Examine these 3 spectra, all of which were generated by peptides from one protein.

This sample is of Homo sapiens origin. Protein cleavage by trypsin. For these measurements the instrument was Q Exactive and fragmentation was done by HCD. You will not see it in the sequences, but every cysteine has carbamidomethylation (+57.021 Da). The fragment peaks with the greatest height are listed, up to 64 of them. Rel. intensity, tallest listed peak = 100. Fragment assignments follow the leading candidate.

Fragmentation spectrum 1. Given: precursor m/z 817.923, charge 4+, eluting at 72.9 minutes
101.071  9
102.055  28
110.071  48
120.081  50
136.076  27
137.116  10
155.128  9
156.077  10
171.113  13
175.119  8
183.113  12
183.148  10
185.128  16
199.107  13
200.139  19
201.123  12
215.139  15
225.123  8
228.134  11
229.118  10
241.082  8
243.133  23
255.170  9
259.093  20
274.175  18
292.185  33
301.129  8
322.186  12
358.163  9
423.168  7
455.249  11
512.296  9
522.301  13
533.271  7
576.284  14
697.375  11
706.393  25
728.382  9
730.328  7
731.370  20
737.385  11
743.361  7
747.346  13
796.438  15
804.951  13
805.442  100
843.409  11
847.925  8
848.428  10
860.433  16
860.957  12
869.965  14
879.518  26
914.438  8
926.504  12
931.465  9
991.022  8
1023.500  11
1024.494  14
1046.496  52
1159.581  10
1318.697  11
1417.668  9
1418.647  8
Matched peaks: y1 155.128; y2 292.185; y3 455.249; y7 879.518; y12 2+ 706.393; y14 2+ 805.442; y15 2+ 869.965; y16 2+ 926.504; y17 2+ 991.022; y23 2+ 1318.697; b5 576.284; b7 747.346; b8 860.433; b9 931.465; b10 1046.496; b11 1159.581; b13 1417.668; y1-H2O 137.116; y2-H2O 274.175; y14-H2O 2+ 796.438; y15-H2O 2+ 860.957; b7-NH3 730.328; b8-NH3 843.409; b9-NH3 914.438; int. LG 171.113; int. AL 185.128; int. PT 199.107; int. NL-CO 200.139; int. DL-CO 201.123; int. LT 215.139; int. LE-H2O 225.123; int. NL 228.134; int. DL 229.118; int. EE-H2O 241.082; int. LE 243.133; int. EE 259.093; int. YH 301.129; int. DLE 358.163; int. PGR(+10)PD 533.271; E immonium 102.055; H immonium 110.071; Y immonium 136.076
Likeliest peptide: YPMALGNLADLEELEPTPGR(+10)PDPLTLYHK(+8)
Confidence: 0.95

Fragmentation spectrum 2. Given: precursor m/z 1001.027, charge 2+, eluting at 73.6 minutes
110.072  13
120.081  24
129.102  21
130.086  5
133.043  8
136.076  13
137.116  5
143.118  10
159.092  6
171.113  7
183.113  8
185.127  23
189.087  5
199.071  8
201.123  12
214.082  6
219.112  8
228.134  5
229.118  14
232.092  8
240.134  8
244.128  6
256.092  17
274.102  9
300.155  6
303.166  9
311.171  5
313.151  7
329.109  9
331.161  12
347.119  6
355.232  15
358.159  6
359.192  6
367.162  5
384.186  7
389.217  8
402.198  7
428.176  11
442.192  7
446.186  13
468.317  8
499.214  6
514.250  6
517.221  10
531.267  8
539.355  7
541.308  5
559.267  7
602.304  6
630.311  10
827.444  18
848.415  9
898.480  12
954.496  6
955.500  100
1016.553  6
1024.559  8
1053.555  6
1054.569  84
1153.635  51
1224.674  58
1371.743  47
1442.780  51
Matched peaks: y1 185.127; y3 355.232; y4 468.317; y5 539.355; y7 827.444; y8 898.480; y9 955.500; y10 1054.569; y11 1153.635; y12 1224.674; y13 1371.743; y14 1442.780; b2 229.118; b6 559.267; b7 630.311; b9 848.415; b5-H2O 442.192; a2 201.123; int. VA-CO 143.118; int. VA 171.113; int. SSG-H2O 214.082; int. AF 219.112; int. GVA 228.134; int. SSG 232.092; int. SGV 244.128; int. SSGV 331.161; int. DSSG 347.119; int. VAFA 389.217; F immonium 120.081; C(cam) immonium 133.043
Likeliest peptide: LDSSGVAFAVVGACQALGLR(+10)
Confidence: 0.99

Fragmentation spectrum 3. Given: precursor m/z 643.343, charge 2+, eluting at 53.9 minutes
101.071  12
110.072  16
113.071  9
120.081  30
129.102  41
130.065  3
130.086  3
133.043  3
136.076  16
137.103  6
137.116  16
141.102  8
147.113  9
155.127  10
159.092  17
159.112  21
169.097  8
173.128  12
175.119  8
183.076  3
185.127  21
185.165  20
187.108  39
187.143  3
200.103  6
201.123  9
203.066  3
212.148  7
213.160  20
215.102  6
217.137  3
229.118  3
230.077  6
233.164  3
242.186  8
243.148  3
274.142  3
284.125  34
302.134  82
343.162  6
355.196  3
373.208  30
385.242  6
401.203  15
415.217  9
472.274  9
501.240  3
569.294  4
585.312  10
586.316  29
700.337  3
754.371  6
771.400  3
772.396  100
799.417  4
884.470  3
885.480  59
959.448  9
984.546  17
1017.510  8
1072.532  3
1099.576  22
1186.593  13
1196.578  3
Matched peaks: y1 185.127; y3 385.242; y4 472.274; y5 586.316; y6 772.396; y7 885.480; y8 984.546; y9 1099.576; b2 187.108; b3 302.134; b4 401.203; y5-NH3 569.294; b2-H2O 169.097; b3-H2O 284.125; a2 159.112; a3 274.142; a4 373.208; int. SL-CO 173.128; int. VI-CO 185.165; int. SL 201.123; int. SD 203.066; int. VI 213.160; int. DV 215.102; int. SDVI 415.217; W immonium 159.092
Likeliest peptide: VSDVIWNSLSR(+10)
Confidence: 0.99

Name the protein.
Menin (MEN1, O00255).

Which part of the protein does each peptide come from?
VSDVIWNSLSR (121-131), LDSSGVAFAVVGACQALGLR (152-171), YPMALGNLADLEELEPTPGRPDPLTLYHK (276-304).

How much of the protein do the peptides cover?
Together they cover 60 out of 610 residues (10%).